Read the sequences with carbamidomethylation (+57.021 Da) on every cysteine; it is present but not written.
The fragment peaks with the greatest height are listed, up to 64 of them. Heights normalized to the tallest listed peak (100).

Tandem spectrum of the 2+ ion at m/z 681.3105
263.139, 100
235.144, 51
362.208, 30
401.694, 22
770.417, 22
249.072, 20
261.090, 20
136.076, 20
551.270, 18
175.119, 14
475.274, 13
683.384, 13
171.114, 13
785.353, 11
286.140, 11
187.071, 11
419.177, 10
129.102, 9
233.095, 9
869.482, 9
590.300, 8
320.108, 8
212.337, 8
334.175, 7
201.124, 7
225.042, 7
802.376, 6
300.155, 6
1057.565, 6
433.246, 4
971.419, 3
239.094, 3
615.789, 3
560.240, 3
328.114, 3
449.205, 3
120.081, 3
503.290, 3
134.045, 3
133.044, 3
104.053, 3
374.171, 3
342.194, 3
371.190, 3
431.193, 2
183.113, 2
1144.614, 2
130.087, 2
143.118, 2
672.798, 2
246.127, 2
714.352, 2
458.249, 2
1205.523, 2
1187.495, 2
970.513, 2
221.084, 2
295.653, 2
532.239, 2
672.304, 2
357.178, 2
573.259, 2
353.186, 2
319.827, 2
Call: MELGEPDDSGRR (confident)
Monoisotopic mass: 1360.6041 Da
Bond coverage: 8 of 11
Measured neutral mass: 1360.606 Da
Order not fixed by the main ion series: P6-D7, S9-R11
Annotation:
y7++: 401.694
b2+: 261.090
y10++: 551.270
y1+: 175.119
y4+: 475.274
y7-NH3+: 785.353
a2+: 233.095
y5+: 590.300
y7+: 802.376
ELG internal: 300.155
y9-NH3+: 971.419
y11++: 615.789
b5+: 560.240
PDD internal: 328.114
imm M: 104.053
b3+: 374.171
b4+: 431.193
prec-NH3++: 672.798
y4-NH3+: 458.249
b11+: 1187.495
a5+: 532.239
prec-H2O++: 672.304

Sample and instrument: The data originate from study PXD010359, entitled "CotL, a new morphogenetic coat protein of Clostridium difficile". The biological source of the sample is Clostridioides difficile 630. Sample conditions: strain: 630; material: spores; extract: total spore proteins, urea 8 M. Protease: trypsin. Instrument and fragmentation method: Q Exactive HF, HCD.